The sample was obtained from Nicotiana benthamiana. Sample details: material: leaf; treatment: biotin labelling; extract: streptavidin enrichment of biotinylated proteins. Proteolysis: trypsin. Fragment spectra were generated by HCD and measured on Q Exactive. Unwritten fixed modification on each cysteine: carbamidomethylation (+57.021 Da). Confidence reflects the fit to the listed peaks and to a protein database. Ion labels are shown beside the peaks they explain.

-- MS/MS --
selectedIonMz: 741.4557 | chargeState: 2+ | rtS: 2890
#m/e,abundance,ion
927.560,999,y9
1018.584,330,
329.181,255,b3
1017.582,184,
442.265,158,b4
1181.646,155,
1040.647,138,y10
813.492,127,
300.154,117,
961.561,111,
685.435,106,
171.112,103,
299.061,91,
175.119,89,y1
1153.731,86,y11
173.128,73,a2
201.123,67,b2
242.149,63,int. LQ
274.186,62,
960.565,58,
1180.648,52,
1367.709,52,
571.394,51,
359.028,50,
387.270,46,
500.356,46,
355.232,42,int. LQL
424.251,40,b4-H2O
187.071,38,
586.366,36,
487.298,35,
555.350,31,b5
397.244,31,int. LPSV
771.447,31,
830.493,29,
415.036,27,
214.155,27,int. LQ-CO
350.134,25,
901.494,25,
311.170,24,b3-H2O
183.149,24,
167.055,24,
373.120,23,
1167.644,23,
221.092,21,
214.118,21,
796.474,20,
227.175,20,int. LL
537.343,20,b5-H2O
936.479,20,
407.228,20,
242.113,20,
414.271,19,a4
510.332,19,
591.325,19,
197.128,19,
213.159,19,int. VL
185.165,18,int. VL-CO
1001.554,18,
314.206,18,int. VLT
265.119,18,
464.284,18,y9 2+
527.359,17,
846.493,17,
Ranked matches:
- SLQLLPSVLTAALR	high
Mods: none
Precursor error: -0.6 ppm
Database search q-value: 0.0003
Probably co-isolated: LGEYGFQNALIVR (2+), giving b2 171.112, y2 274.186, b3 300.154, y3 387.270, y4 500.356, y5 571.394, y6 685.435, y7 813.492, y8 960.565, y9 1017.582, y10 1180.648